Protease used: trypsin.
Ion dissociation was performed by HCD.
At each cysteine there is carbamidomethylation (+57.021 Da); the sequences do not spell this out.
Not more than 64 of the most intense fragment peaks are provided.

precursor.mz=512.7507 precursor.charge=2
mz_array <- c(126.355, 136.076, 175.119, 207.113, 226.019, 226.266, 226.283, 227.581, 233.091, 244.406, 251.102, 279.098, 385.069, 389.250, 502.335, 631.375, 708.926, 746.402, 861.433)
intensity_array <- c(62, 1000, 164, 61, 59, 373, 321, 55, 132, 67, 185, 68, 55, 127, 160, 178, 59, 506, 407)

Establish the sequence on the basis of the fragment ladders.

The precursor m/z of 512.7507 at charge 2+ translates to a neutral mass of 1023.487 Da.

The y series is read from the C-terminus and starts from water plus a proton (19.018):
y1 175.119: +156.101 = R
y3 389.250: +214.131 = a gap, perhaps L/I + T
y4 502.335: +113.085 = L/I
y5 631.375: +129.040 = E
y6 746.402: +115.027 = D
y7 861.433: +115.031 = D
The last y ion falls 163.06 short of MH+, which corresponds to Y

That gives YDDEL[214.131]R; these steps do not settle the rest. L is written for L/I.

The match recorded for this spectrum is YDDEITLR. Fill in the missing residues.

TL weighs 214.132, for the gap of 214.131.
The peptide's calculated mass is 1023.487 Da.

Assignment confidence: 0.99
Annotation: 136.076 [Y immonium], 175.119 [y1], 251.102 [a2], 279.098 [b2], 389.250 [y3], 502.335 [y4], 631.375 [y5], 746.402 [y6], 861.433 [y7]